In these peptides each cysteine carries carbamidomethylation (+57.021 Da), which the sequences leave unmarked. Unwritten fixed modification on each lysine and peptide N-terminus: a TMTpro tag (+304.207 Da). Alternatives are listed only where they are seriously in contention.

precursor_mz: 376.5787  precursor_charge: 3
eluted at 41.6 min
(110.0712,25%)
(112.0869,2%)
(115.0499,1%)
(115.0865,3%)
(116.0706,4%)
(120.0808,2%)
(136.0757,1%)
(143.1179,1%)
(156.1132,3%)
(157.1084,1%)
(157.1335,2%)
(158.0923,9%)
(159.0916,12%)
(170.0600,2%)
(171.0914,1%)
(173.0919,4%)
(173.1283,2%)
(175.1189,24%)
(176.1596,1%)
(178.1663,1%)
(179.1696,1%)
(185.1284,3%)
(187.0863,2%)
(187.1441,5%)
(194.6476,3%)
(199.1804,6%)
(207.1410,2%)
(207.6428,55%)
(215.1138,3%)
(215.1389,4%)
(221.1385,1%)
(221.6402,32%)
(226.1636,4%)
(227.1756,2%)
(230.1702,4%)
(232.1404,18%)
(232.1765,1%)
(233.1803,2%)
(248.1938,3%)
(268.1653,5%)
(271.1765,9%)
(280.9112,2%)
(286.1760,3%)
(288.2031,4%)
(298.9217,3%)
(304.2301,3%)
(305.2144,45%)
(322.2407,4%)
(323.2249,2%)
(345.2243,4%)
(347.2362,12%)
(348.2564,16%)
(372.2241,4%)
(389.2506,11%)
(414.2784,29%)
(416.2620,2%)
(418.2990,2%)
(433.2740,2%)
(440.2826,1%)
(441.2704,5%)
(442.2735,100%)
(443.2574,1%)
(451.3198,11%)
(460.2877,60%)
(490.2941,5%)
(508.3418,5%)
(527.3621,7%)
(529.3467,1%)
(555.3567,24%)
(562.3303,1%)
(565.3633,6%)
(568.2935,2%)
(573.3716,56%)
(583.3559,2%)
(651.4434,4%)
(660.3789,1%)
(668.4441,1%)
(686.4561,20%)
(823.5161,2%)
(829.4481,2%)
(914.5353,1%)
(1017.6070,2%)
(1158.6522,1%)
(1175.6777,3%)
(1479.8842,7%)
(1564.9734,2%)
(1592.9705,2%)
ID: HLLATLR
Confidence in the match: 99%
Also possible: none
Modifications: only the fixed ones
Molecular formula: C45[13C]7H91N13[15N]2O12
Precursor mass error: -0.4 ppm
Share of listed intensity explained: 66%
Precursor neutral mass: 1126.714 Da
Ions assigned:
  110.0712 imm H
  112.0869 imm R-NH3
  157.1084 y1-H2O
  157.1335 int(LA-CO)
  158.0923 y1-NH3
  173.0919 int(AT)
  175.1189 y1
  185.1284 int(LA)
  187.1441 int(TL-CO)
  199.1804 int(LL-CO)
  215.1389 int(TL)
  221.6402 b1²⁺
  227.1756 int(LL)
  268.1653 int(LAT-H2O)
  271.1765 y2-NH3
  286.1760 int(LAT)
  288.2031 y2
  305.2144 intact tag
  372.2241 y3-NH3
  389.2506 y3
  414.2784 a1
  442.2735 b1
  443.2574 y4-NH3
  460.2877 y4
  527.3621 a2
  555.3567 b2
  573.3716 y5
  668.4441 b3
  686.4561 y6

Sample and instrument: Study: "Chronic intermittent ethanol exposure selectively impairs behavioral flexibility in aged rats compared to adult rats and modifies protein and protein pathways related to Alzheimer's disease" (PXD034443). Biological source: Rattus norvegicus. Recorded for this sample: material: hippocampus; time: aged (70 weeks old at start); tmt mix: ethanol gavage and water gavage rats; fraction: 5. Digestion of the proteins employed trypsin. The experiment used Q Exactive HF as its mass spectrometer.